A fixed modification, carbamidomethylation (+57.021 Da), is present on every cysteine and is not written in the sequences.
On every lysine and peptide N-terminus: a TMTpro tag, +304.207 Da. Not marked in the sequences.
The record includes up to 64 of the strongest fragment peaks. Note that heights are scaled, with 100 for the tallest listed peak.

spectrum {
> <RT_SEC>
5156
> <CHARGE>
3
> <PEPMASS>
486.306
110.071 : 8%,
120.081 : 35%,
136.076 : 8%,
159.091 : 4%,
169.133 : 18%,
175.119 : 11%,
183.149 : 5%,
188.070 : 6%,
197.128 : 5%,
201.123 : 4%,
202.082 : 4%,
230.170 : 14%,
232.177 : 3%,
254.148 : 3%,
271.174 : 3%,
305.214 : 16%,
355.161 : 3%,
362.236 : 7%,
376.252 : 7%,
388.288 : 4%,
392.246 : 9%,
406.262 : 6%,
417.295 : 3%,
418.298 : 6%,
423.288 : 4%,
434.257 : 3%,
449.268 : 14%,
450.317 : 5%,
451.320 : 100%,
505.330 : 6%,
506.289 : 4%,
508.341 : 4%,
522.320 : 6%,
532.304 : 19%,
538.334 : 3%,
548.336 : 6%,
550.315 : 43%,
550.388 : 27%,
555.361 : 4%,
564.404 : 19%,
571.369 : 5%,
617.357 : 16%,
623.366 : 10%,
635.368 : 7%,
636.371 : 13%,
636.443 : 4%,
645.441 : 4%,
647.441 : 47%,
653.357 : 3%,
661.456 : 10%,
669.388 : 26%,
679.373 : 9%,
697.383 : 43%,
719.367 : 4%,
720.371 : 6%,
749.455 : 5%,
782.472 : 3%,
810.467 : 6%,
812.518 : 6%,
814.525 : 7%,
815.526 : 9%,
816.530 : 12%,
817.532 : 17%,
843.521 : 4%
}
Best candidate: GSTFLPVK
Confidence: high
Not ruled out: none close
PTMs: only the fixed ones
Molecular formula: C56[13C]14H115N11[15N]4O17
Calculated monoisotopic mass: 1455.8946 Da
Share of listed intensity explained: 59%
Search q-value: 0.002
From protein: Platelet-derived growth factor receptor alpha (Pdgfra, P26618)
Position in protein: 853-860
Observed mass: 1455.896 Da
Order taken from the database: none
Ion assignments: 451.320: y1, 647.441: y3, 697.383: b4, 550.315: b3, 120.081: imm F, 550.388: y2, 669.388: a4, 532.304: b3-H2O, 169.133: int PV-CO, 305.214: whole tag, 449.268: b2, 679.373: b4-H2O, 362.236: b1, 522.320: a3, 810.467: b5, 548.336: y7++, 197.128: int PV, 782.472: a5

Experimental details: The biological source of the sample is Mus musculus. Recorded for this sample: material: chondrocytes; extract: total protein (unenriched); fraction: 06. The protease used was trypsin. MS/MS acquired on Orbitrap Fusion Lumos.